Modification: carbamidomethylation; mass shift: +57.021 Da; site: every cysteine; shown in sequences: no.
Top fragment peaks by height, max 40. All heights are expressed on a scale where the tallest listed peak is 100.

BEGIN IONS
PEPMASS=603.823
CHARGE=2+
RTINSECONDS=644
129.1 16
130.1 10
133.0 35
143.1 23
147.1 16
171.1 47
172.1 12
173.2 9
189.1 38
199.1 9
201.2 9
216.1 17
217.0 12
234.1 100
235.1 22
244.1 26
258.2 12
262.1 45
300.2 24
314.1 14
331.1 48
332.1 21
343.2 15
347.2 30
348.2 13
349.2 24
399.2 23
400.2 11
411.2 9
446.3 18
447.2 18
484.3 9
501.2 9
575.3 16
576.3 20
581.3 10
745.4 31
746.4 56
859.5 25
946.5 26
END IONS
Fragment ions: 147.1 -> y1, 347.2 -> y3, 446.3 -> y4, 575.3 -> y5, 745.4 -> y7, 262.1 -> b2, 349.2 -> b3, 129.1 -> y1-H2O, 216.1 -> y2-H2O, 244.1 -> b2-H2O, 331.1 -> b3-H2O, 501.2 -> b5-H2O, 133.0 -> a1, 234.1 -> y2 or a2
First choice: CTSLGIEVLSK
P(correct): 99%
PTMs: only the fixed ones
Monoisotopic mass: 1205.6326 Da
Explained intensity: 46%
Backbone bonds with an ion: 7 of 10
Observed mass: 1205.631 Da

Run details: Proteins were subjected to digestion with trypsin. What were the spectra measured on? Orbitrap Fusion Lumos. The fragment scans are low resolution (about ±0.5 m/z).